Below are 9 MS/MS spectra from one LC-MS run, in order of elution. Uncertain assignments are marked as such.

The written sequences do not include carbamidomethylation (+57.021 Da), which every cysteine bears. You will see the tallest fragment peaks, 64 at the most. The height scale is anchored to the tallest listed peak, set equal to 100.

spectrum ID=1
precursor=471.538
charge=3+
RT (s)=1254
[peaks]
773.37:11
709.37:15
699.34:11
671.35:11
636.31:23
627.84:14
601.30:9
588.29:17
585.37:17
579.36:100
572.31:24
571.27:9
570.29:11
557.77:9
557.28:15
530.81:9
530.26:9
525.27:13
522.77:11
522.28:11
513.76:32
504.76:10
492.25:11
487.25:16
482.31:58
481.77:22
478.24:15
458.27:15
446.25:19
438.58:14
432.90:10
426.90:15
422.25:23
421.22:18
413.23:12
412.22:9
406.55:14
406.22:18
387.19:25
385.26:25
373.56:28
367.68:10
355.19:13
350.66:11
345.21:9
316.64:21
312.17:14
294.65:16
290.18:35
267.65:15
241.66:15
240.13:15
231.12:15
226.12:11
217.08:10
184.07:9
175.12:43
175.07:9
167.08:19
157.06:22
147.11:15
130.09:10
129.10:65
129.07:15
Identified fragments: 175.12 y1 | 522.28 y4 | 636.31 y5 | 773.37 y6 | 387.19 y6 2+ | 458.27 y4-CH4SO | 572.31 y5-CH4SO | 709.37 y6-CH4SO | 478.24 y8-H3PO4 2+ | 513.76 y9-H3PO4 2+ | 557.28 y10-H3PO4 2+ | 184.07 b3-H2O
ID: GGSSAS[Phospho]LHNSLM[Oxidation]R (low, 55%); else GGSS[Phospho]ASLHNSLM[Oxidation]R (very low, 30%); else GGS[Phospho]SASLHNSLM[Oxidation]R (very low, 10%)
These differ only in where the modification sits.
Source protein: Sodium/potassium/calcium exchanger 2 (Slc24a2, Q8BUN9)
Position in protein: 332-344

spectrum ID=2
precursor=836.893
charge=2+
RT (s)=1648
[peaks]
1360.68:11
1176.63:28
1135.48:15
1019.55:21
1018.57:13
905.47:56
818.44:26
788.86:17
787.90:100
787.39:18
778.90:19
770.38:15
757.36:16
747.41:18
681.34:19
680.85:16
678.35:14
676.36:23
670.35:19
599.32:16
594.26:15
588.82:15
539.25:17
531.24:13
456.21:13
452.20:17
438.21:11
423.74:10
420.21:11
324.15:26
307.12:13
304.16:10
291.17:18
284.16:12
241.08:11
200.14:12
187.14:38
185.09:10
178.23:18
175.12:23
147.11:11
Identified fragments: 147.11 y1 | 291.17 y3 | 420.21 y4 | 676.36 y6 | 747.41 y7 | 818.44 y8 | 905.47 y9 | 1018.57 y10 | 1176.63 y12 | 588.82 y12 2+ | 531.24 y5-NH3 | 1360.68 y14-H3PO4 | 680.85 y14-H3PO4 2+ | 284.16 b3-H3PO4 | 456.21 b5-H3PO4 | 670.35 b7-H3PO4 | 187.14 a2 | 787.90 precursor-H3PO4 2+ | 200.14 int(AK)
ID: TIS[Phospho]DGTISAAKQESGK (high, 90%); else T[Phospho]ISDGTISAAKQESGK (very low, 10%)
These differ only in where the modification sits.
Theoretical neutral mass: 1671.7717 Da
Matched intensity: 56%
Source protein: Formin-binding protein 1-like (Fnbp1l, Q8K012)
Position in protein: 293-308

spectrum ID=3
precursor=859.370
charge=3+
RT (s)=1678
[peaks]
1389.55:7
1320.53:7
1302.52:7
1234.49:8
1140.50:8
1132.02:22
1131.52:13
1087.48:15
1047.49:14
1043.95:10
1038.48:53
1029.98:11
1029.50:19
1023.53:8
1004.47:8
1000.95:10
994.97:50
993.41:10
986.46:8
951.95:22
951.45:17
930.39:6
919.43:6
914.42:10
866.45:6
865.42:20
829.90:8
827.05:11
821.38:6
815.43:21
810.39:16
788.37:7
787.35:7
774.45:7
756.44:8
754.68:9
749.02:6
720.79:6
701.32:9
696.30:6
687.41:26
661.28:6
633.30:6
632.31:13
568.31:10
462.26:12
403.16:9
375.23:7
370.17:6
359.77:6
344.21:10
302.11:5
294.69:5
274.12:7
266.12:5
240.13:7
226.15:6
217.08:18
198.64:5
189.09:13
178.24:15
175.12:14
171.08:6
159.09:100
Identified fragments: 175.12 y1 | 375.23 y3 | 462.26 y4 | 687.41 y6 | 344.21 y6 2+ | 774.45 y7 | 914.42 y17 2+ | 1043.95 y20 2+ | 1087.48 y21 2+ | 217.08 b2 | 403.16 b3 | 756.44 y7-H2O | 829.90 y16-H3PO4 2+ | 865.42 y17-H3PO4 2+ | 951.45 y19-H3PO4 2+ | 994.97 y20-H3PO4 2+ | 1038.48 y21-H3PO4 2+ | 1131.52 y22-H3PO4 2+ | 189.09 a2 | 226.15 int(PK) | 274.12 int(WS) | 302.11 int(DW) | 159.09 immonium W | 951.95 y19-H3PO4 2+ isotope | 1132.02 y22-H3PO4 2+ isotope
ID: TDWSSGDASRPSS[Phospho]DSADSPKSSLR (very low, 25%); else TDWSSGDASRPSSDS[Phospho]ADSPKSSLR (very low, 20%); else TDWSSGDASRPS[Phospho]SDSADSPKSSLR (very low, 20%); else TDWSSGDAS[Phospho]RPSSDSADSPKSSLR (very low, 20%)
These differ only in where the modification sits.

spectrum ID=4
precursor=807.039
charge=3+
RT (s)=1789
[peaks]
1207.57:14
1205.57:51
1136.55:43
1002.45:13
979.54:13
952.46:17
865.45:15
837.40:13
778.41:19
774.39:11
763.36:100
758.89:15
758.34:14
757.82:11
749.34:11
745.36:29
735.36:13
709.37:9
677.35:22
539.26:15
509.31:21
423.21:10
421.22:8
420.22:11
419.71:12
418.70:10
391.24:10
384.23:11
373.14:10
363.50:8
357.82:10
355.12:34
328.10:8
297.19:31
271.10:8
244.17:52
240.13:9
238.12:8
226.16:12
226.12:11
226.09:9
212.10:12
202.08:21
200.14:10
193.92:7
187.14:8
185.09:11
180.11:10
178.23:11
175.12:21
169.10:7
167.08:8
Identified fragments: 175.12 y1 | 420.22 y4 | 677.35 y7 | 778.41 y8 | 865.45 y9 | 952.46 y10 | 1136.55 y12 | 202.08 b2 | 1205.57 y13-H3PO4 | 271.10 b3-H2O | 373.14 b4-NH3 | 774.39 precursor-H3PO4 3+ | 297.19 int(PAK) | 384.23 int(SPAK)
ID: SNSTETLSPAKS[Phospho]PSSSTGSIASSR (low, 50%); else SNSTETLS[Phospho]PAKSPSSSTGSIASSR (very low, 20%); else SNS[Phospho]TETLSPAKSPSSSTGSIASSR (very low, 5%)
These differ only in where the modification sits.

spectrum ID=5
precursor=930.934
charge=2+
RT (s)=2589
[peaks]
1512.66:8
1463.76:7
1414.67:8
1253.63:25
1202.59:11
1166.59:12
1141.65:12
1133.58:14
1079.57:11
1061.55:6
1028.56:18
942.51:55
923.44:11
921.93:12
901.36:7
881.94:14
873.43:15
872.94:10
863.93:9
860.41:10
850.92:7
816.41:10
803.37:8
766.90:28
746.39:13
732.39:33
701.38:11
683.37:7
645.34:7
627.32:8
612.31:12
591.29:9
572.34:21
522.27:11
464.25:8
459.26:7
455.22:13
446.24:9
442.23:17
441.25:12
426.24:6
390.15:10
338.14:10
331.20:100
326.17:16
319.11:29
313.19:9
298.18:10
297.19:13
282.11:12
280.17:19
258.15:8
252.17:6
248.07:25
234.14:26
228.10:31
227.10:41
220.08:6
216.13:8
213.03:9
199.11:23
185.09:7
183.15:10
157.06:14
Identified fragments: 234.14 y2 | 331.20 y3 | 459.26 y4 | 645.34 y5 | 746.39 y6 | 942.51 y8 | 1079.57 y9 | 1166.59 y10 | 1253.63 y11 | 627.32 y11 2+ | 1463.76 y13 | 732.39 y13 2+ | 216.13 y2-H2O | 313.19 y3-H2O | 441.25 y4-H2O | 442.23 y4-NH3 | 1061.55 y9-H2O | 766.90 y14-H3PO4 2+ | 1512.66 b13-H2O | 881.94 precursor-H3PO4 2+ | 921.93 precursor-H2O 2+ | 185.09 int(PS) | 280.17 int(PIS-H2O) | 298.18 int(PIS) | 522.27 int(PISSH) | 612.31 int(PVTWQ)
ID: ETS[Phospho]PISSHPVTWQPSK (very high, 98%)
Theoretical neutral mass: 1859.8455 Da
Matched intensity: 49%
Source protein: Regulating synaptic membrane exocytosis protein 1 (Rims1, Q99NE5)
Position in protein: 411-426

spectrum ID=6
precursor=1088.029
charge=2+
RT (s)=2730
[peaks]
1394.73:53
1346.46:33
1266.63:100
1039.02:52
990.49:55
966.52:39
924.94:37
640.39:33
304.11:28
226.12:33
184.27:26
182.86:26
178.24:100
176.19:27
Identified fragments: 640.39 y6 | 966.52 y10 | 1266.63 y13 | 1394.73 y14 | 1039.02 precursor-H3PO4 2+ | 226.12 int(QP)
ID: S[Phospho]ASDINLKGDQPAASPGPTLR (low, 40%); else SAS[Phospho]DINLKGDQPAASPGPTLR (very low, 20%)
These differ only in where the modification sits.

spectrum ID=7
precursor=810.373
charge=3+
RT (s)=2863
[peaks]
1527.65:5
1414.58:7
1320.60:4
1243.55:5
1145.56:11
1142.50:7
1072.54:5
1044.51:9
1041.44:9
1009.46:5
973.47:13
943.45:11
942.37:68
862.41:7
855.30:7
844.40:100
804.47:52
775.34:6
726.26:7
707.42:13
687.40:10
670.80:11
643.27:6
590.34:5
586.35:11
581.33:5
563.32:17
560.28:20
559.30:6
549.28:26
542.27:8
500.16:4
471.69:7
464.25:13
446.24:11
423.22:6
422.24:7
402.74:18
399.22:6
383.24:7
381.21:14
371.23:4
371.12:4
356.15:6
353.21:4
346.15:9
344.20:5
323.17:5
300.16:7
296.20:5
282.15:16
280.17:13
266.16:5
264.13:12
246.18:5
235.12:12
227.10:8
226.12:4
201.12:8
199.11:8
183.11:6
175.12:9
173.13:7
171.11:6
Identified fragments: 246.18 y2 | 383.24 y3 | 707.42 y6 | 804.47 y7 | 402.74 y7 2+ | 235.12 b2 | 560.28 b5 | 346.15 b3-H2O | 542.27 b5-H2O | 643.27 b12-H3PO4 2+ | 1414.58 b13-H3PO4 | 1527.65 b14-H3PO4 | 323.17 int(PPQ) | 356.15 int(PEE) | 422.24 int(PPQV) | 423.22 int(PEPV) | 559.30 int(PPQVH) | 590.34 int(PQVHK) | 687.40 int(PPQVHK)
ID: HPEPVPEEGS[Phospho]EDELPPQVHKV (high, 90%)
Theoretical neutral mass: 2428.0948 Da
Matched intensity: 28%
Source protein: Autophagy-related protein 9A (Atg9a, Q68FE2)
Position in protein: 819-839

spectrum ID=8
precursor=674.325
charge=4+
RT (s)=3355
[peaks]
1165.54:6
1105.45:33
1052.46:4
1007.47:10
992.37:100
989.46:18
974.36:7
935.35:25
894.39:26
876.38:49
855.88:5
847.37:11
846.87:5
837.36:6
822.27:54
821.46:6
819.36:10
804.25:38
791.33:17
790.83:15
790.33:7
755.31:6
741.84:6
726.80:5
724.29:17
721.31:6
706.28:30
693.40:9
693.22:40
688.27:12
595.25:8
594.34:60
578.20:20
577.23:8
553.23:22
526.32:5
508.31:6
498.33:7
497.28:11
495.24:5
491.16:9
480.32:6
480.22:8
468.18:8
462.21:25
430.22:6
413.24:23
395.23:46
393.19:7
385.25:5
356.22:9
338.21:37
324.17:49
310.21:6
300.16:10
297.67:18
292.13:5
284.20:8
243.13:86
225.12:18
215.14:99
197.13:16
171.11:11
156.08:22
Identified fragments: 497.28 y4 | 594.34 y5 | 297.67 y5 2+ | 693.40 y6 | 821.46 y7
ID: QHSLPSSEHLGTDGALY[Phospho]QVPPQPR (low, 45%); else QHS[Phospho]LPSSEHLGTDGALYQVPPQPR (very low, 5%)
These differ only in where the modification sits.

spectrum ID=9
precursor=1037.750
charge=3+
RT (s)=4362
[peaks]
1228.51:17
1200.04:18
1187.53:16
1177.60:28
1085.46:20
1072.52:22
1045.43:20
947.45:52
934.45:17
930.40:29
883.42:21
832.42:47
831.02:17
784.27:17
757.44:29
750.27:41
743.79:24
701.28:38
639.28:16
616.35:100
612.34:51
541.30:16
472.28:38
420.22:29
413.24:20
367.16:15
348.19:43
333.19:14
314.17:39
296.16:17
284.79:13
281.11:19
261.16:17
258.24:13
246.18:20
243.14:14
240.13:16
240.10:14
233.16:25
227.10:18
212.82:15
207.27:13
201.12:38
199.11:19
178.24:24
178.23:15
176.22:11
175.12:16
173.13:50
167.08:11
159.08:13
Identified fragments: 246.18 y2 | 472.28 y4 | 639.28 y5 | 930.40 y8 | 1045.43 y9 | 201.12 b2 | 348.19 b3 | 541.30 y5-H3PO4 | 612.34 y6-H3PO4 | 832.42 y8-H3PO4 | 947.45 y9-H3PO4 | 173.13 a2
ID: SLFLEQS[Phospho]SAGQYTNSDEEDGYAS[Phospho]PEVK (very low, 25%); else SLFLEQSSAGQYTNS[Phospho]DEEDGYAS[Phospho]PEVK (very low, 25%); else SLFLEQSS[Phospho]AGQYTNSDEEDGYAS[Phospho]PEVK (very low, 20%); else SLFLEQSSAGQYT[Phospho]NSDEEDGYAS[Phospho]PEVK (very low, 10%)
These differ only in where the modification sits.
Source protein: RIMS-binding protein 2 (Rimbp2, Q80U40)
Position in protein: 706-732

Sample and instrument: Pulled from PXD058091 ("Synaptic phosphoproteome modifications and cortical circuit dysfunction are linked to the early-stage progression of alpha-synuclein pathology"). The sample was taken from Mus musculus. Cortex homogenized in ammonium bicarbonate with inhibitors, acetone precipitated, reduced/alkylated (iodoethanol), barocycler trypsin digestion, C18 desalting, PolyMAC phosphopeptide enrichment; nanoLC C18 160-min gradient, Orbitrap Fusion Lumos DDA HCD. The protease used was trypsin. Instrument: Orbitrap Fusion Lumos (fragmentation by HCD).